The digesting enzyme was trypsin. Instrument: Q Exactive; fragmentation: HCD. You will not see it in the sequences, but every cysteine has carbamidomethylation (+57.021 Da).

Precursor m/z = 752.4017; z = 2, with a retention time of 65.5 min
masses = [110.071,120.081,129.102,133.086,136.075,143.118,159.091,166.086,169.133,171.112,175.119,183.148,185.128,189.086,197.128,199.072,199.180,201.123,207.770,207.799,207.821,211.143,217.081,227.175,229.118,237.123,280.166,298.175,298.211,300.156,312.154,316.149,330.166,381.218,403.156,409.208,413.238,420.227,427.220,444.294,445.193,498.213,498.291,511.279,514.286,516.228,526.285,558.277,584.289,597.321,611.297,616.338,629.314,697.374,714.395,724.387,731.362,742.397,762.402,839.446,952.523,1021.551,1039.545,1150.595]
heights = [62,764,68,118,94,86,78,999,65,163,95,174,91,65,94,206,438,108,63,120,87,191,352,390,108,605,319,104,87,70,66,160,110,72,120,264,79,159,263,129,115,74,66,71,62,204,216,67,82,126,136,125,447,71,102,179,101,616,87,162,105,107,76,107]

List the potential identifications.
  LLADTDLPLSEVAF - very high

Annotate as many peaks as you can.
y1 = 166.086; y2 = 237.123; y7 = 762.402; b2 = 227.175; b3 = 298.211; b4 = 413.238; b5 = 514.286; b6 = 629.314; b7 = 742.397; b8 = 839.446; b6-H2O = 611.297; b7-H2O = 724.387; b10-H2O = 1021.551; b11-H2O = 1150.595; a2 = 199.180; VA-CO internal = 143.118; VA internal = 171.112; LP-CO internal = 183.148; LA internal = 185.128; DT-CO internal = 189.086; DT-H2O internal = 199.072; LS internal = 201.123; LP internal = 211.143; DT internal = 217.081; DL internal = 229.118; PLS-H2O internal = 280.166; PLS internal = 298.175; LAD internal = 300.156; TDL-H2O internal = 312.154; SEV internal = 316.149; TDL internal = 330.166; TDLP internal = 427.220; DTDL internal = 445.193; PLSEV internal = 526.285; PLSEVA internal = 597.321; Imm-F = 120.081

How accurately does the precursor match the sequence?
Calculation gives m/z 752.4007, hence an error of +1.3 ppm.

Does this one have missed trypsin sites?
None present.